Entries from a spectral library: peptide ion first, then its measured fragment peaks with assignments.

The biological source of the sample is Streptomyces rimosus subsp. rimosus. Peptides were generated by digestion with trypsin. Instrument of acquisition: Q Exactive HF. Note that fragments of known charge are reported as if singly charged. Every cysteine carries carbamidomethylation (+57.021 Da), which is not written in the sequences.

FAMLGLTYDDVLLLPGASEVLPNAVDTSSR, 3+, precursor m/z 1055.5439
219.113,2% b2
226.119,8% internal PGA
286.140,2% internal AVD
295.140,4%
313.151,4% internal PGAS
316.149,2% internal SEV
350.153,3% b3
353.146,2%
399.225,2%
406.171,4%
414.198,2%
424.183,8%
442.194,12% internal PGASE
450.231,11% y4
498.293,2%
513.268,3%
520.258,2% b5
523.251,2%
541.262,11% internal PGASEV
565.257,6% y5
626.353,4%
633.345,3% b6
636.335,2%
654.346,10%
664.326,3% y6
716.384,2% b7-H2O
735.364,4% y7
802.398,2%
820.410,2%
849.409,5% y8
859.399,2%
877.432,2%
929.438,4% y9-NH3
946.460,100% y9
972.501,2%
990.512,4%
1042.522,2% y10-NH3
1059.544,33% y10
1103.593,3%
1127.508,7% b10
1151.590,2%
1158.613,22% y11
1192.590,2%
1208.576,5% b11-H2O
1226.578,13% b11
1282.656,3%
1287.658,8% y12
1304.677,2%
1321.661,6% b12-H2O
1339.663,11% b12
1374.689,14% y13
1434.739,4% b13-H2O
1445.734,3% y14
1452.746,8% b13
1500.797,9%
1502.745,7% y15
1565.827,3% b14
1581.797,2% y16-H2O
1582.784,5% y16-NH3
1599.799,65% y16
1613.884,3%
1620.844,2%
1712.883,3% y17
1712.906,2%
Confidence: 99%

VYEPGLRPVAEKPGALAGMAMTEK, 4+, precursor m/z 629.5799
175.120,12%
185.093,6%
185.129,7% internal AL
187.145,17%
199.181,7%
200.139,5%
213.088,11%
215.140,7%
226.120,17% internal PGA
235.145,75% a2
240.135,9%
241.135,6%
258.165,14%
263.140,35% b2
265.119,13% internal YE-CO
276.157,6% y2
286.156,6%
293.114,11% internal YE
339.204,8% internal PGAL
377.204,11% y3
410.243,7% internal PGALA
508.246,7% y4
546.288,6%
579.283,11% y5
612.300,7%
620.793,7%
645.284,12%
662.368,7%
717.392,6%
746.059,6%
767.345,32% y7
773.421,31%
800.411,6%
808.929,6%
820.474,31%
830.461,16% b16-H2O++
837.500,9%
838.379,37% y8
860.440,6%
931.506,13%
948.559,49%
948.569,7%
951.468,20% y9
966.539,10%
973.535,20%
1030.527,9%
1031.532,30%
1059.595,13%
1077.612,19%
1079.525,22% y11
1173.681,9%
1176.580,82% y12
1178.575,7%
1240.678,13%
1258.714,100%
1503.750,20%
1617.883,8%
1671.836,7%
1746.942,7%
1978.051,6%
2107.122,7% y21-NH3
2124.138,99% y21
2253.182,17% y22
2416.249,18% y23
Confidence: 99%